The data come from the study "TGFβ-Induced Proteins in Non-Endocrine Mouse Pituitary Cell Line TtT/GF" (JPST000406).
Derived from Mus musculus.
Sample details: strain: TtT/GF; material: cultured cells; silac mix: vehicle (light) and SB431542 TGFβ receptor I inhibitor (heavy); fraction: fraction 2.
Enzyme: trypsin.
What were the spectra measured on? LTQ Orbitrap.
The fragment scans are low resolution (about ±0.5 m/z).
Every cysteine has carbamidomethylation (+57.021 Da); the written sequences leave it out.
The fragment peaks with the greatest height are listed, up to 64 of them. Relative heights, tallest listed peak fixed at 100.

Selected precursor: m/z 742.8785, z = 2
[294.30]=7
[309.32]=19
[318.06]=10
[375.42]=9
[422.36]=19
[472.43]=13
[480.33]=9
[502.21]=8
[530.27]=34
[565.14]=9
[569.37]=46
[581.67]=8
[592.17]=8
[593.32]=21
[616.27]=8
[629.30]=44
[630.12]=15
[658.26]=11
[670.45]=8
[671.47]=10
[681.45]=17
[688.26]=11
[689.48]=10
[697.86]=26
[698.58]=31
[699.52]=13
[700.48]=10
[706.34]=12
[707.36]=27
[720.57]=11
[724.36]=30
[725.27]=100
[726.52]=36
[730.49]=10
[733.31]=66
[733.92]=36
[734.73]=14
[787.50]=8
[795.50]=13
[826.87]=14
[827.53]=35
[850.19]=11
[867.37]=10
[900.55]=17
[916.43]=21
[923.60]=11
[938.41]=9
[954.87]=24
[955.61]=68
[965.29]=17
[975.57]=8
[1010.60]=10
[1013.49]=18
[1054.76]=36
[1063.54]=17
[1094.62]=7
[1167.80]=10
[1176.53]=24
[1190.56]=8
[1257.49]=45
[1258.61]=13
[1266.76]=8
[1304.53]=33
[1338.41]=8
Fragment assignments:
  309.32 y2 +QR[+6.0201]
  422.36 y3 +L
  569.37 y4 +F
  698.58 y5 +E
  827.53 y6 +E
  955.61 y7 +Q
  1054.76 y8 +V
  1167.80 y9 +L
  707.36 y11^2+ +MD
  318.06 b3 +AMD
  530.27 b5 +LV
  658.26 b6 +Q
  787.50 b7 +E
  916.43 b8 +E
  1063.54 b9 +F
  1176.53 b10 +L
  1304.53 b11 +Q
  681.45 y5-NH3
  502.21 a5
  733.92 prec-H2O^2+
  699.52 y5 isotope
Assignment: AMDLVQEEFLQR[+6.0201] - very high, 99%
Monoisotopic mass: 1483.7436 Da
Protein's organism: Mus musculus